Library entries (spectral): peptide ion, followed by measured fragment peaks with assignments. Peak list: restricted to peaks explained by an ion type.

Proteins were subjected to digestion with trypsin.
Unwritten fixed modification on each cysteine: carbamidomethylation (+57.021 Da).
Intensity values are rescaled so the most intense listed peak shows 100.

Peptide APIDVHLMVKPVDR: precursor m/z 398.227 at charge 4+
110.071 = 31 (imm. H)
141.102 = 15 (a2)
169.097 = 8 (b2)
169.133 = 11 (PV-CO internal)
175.119 = 46 (y1)
197.128 = 28 (PV internal)
201.123 = 7 (ID-CO internal)
229.118 = 7 (ID internal)
237.134 = 9 (VH internal)
243.637 = 38 (y4++)
251.150 = 11 (HL internal)
290.145 = 13 (y2)
326.171 = 20 (PID internal)
350.218 = 7 (VHL internal)
352.161 = 19 (DVH internal)
380.466 = 21 (y13++++)
380.717 = 13 (y13++++ isotope)
389.214 = 22 (y3)
422.738 = 8 (y7++)
465.246 = 15 (IDVH internal)
479.281 = 9 (y8++)
481.258 = 8 (VHLM internal)
486.266 = 100 (y4)
547.809 = 22 (y9++)
562.298 = 14 (PIDVH internal)
597.341 = 7 (y10++)
614.362 = 16 (y5)
654.857 = 16 (y11++)
655.359 = 19 (y11++ isotope)
675.381 = 7 (PIDVHL internal)
711.397 = 7 (y12++)
713.428 = 19 (y6)
844.470 = 27 (y7)
957.554 = 14 (y8)
Estimated probability: 0.99

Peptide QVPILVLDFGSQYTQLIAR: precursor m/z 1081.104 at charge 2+
120.081 = 12 (imm. F)
136.075 = 17 (imm. Y)
175.119 = 25 (y1)
183.149 = 55 (PI-CO internal)
185.165 = 11 (LV-CO internal)
197.128 = 9 (VP internal)
200.139 = 62 (a2)
210.123 = 22 (b2-H2O)
211.144 = 58 (PI internal)
213.160 = 13 (LV internal)
228.134 = 34 (b2)
242.149 = 11 (QL internal)
246.155 = 28 (y2)
308.160 = 11 (b3-NH3)
324.227 = 92 (PIL internal)
325.186 = 12 (b3)
359.239 = 13 (y3)
421.243 = 37 (b4-NH3)
423.295 = 57 (VPIL internal)
472.323 = 11 (y4)
534.327 = 34 (b5-NH3)
536.378 = 16 (PILVL internal)
551.353 = 27 (b5)
600.381 = 12 (y5)
633.396 = 15 (b6-NH3)
650.422 = 13 (b6)
651.405 = 26 (PILVLD internal)
701.427 = 19 (y6)
864.492 = 21 (y7)
992.550 = 13 (y8)
1072.095 = 10 (prec-H2O++)
1072.598 = 17 (prec-NH3++)
1136.604 = 79 (y10)
1283.671 = 75 (y11)
1398.699 = 84 (y12)
1511.781 = 100 (y13)
1610.849 = 52 (y14)
1723.927 = 24 (y15)
1934.069 = 20 (y17)
1935.077 = 28 (y17 isotope)
Estimated probability: 0.99

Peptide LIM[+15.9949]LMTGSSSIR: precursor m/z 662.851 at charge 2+
175.119 = 46 (y1)
199.180 = 49 (a2)
227.175 = 29 (b2)
374.210 = 69 (b3)
392.165 = 16 (M[+15.9949]LM internal)
606.319 = 47 (y6)
707.366 = 100 (y7)
838.406 = 94 (y8)
951.491 = 68 (y9)
1034.528 = 49 (y10-CH4SO)
1098.527 = 28 (y10)
Estimated probability: 0.99